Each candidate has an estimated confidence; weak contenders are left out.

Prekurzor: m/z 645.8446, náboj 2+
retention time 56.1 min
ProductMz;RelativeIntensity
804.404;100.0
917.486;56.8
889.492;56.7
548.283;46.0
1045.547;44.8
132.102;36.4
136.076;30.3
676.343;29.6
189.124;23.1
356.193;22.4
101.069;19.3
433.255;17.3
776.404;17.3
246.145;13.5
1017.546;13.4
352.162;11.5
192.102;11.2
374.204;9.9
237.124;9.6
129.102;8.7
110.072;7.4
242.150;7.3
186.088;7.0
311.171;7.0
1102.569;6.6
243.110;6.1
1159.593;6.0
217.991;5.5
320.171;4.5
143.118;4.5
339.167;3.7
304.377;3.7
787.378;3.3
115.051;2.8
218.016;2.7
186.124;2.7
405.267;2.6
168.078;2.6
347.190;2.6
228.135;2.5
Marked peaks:
ion	m/z
y1 +L	132.102
y2 +G	189.124
y3 +G	246.145
y4 +Q	374.204
b2 +RY	320.171
b3 +I	433.255
b4 +D	548.283
b5 +Q	676.343
b6 +Q	804.404
b7 +I	917.486
b8 +Q	1045.547
b9 +G	1102.569
b10 +G	1159.593
y3-H2O	228.135
y4-H2O	356.193
b6-NH3	787.378
a3	405.267
a6	776.404
a7	889.492
a8	1017.546
GG internal	115.051
QG internal	186.088
QI internal	242.150
QGG internal	243.110
imm Y	136.076
Sequence: RYIDQQIQGGL (prob. 99%)
Modified residues: none
Cleavages seen: 9 of 10
Protein: Cullin-9 (CUL9, Q8IWT3)
Taxon: Homo sapiens
Observed mass: 1289.675 Da
Residues the ladder does not order: R1-Y2

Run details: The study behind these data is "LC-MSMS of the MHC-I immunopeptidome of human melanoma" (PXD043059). Sampled organism(s): Homo sapiens. Recorded for this sample: extract: MHC class I immunoprecipitated peptides. Data were acquired on peptides that had not been treated with a protease. The instrument in this experiment was orbitrap.